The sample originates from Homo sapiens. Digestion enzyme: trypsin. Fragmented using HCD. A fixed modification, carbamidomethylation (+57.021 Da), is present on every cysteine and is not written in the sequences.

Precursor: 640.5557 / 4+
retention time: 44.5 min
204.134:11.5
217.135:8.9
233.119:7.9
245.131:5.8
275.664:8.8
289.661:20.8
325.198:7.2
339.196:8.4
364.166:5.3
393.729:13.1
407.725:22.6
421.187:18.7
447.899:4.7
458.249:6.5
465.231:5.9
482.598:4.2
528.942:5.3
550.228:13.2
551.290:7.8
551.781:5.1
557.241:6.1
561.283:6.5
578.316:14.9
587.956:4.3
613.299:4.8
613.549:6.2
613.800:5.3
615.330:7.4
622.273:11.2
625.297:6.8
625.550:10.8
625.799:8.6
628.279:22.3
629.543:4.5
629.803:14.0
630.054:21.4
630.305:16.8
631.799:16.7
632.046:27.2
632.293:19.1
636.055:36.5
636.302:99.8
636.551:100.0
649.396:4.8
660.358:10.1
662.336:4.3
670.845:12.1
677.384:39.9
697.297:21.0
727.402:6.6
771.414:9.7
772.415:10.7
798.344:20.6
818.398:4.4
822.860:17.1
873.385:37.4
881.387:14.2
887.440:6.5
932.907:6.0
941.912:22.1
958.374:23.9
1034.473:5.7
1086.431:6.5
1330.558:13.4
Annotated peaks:
m/z 204.134: y2 +GK
m/z 364.166: y3 +C
m/z 421.187: y4 +G
m/z 550.228: y5 +E
m/z 697.297: y6 +F
m/z 798.344: y7 +T
m/z 958.374: y8 +C
m/z 1086.431: y9 +Q
m/z 1330.558: y11 +PF
m/z 822.860: y14++ +GEK
m/z 873.385: y15++ +T
m/z 941.912: y16++ +H
m/z 628.279: y16+++
m/z 465.231: b3 +(carb)-RHQ
m/z 233.119: b3++
m/z 578.316: b4 +L
m/z 289.661: b4++
m/z 677.384: b5 +V
m/z 339.196: b5++
m/z 407.725: b6++ +H
m/z 458.249: b7++ +T
m/z 615.330: b10++ +GEK
m/z 587.956: b14+++
m/z 932.907: y16-H2O++
m/z 561.283: b4-NH3
m/z 660.358: b5-NH3
m/z 636.055: parent-H2O++++
m/z 636.302: parent-NH3++++
m/z 217.135: internal PF-CO
m/z 245.131: internal PF
m/z 636.551: parent-NH3++++ iso1
Rank 1: (carb)-RHQLVHTGEKPFQCTFEGCGK, secure, 99%
Monoisotopic mass: 2558.1907 Da; Share of listed intensity explained: 67%; Neutral mass: 2558.194 Da; Stretches of unproven order: R1-Q3, G8-K10, P11-F12, G20-K21